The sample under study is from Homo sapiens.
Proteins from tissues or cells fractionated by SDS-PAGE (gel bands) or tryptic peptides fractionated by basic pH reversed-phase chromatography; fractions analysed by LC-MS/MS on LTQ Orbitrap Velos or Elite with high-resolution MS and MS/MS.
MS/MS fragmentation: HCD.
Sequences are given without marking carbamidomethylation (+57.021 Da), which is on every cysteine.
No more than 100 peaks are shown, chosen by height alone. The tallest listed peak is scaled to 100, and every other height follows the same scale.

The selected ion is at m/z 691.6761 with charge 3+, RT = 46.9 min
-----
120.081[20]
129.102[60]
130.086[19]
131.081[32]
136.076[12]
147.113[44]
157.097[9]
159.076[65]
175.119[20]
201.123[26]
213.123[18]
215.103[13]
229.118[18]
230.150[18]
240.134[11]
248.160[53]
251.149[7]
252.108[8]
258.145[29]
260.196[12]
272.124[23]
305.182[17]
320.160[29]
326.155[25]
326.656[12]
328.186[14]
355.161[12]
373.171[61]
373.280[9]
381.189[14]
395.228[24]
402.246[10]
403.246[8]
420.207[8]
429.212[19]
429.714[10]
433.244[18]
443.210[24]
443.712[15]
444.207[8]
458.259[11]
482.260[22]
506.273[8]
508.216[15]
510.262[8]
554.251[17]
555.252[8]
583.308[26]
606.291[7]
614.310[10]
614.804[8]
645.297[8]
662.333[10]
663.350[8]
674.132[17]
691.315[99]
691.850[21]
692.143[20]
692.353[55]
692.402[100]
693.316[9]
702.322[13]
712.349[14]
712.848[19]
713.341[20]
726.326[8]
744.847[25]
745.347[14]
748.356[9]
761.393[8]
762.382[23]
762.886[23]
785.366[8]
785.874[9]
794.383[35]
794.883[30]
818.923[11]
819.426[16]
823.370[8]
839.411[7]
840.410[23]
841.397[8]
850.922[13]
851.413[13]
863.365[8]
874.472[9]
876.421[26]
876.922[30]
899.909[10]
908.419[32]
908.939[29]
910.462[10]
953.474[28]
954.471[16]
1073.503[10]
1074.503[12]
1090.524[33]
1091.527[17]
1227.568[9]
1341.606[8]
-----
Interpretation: TGVDIVM[Oxidation]NHHLQETSFTK, firm
Mods: oxidation on M7; Monoisotopic mass: 2071.9997 Da; Precursor neutral mass: 2072.006 Da; Stretches of unproven order: T1-G2, M7-N8, H9-L11
Fragment ions: imm(F) at 120.081 | y1-H2O at 129.102 | y1-NH3 at 130.086 | a2 at 131.081 | y1 at 147.113 | b2 at 159.076 | a3 at 230.150 | b3-H2O at 240.134 | y2 at 248.160 | b3 at 258.145 | int. GVD at 272.124 | int. VDI at 328.186 | b4-H2O at 355.161 | b4 at 373.171 | y3 at 395.228 | y4 at 482.260 | y5 at 583.308 | y10++ at 614.310 | y6 at 712.349 | y12-CH4SO++ at 712.848 | y12++ at 744.847 | y12++ iso1 at 745.347 | y13-CH4SO++ at 762.382 | y13-CH4SO++ iso1 at 762.886 | y13-NH3++ at 785.874 | y13++ at 794.383 | y13++ iso1 at 794.883 | y14-CH4SO++ at 818.923 | y14-CH4SO++ iso1 at 819.426 | y7 at 840.410 | y14++ at 850.922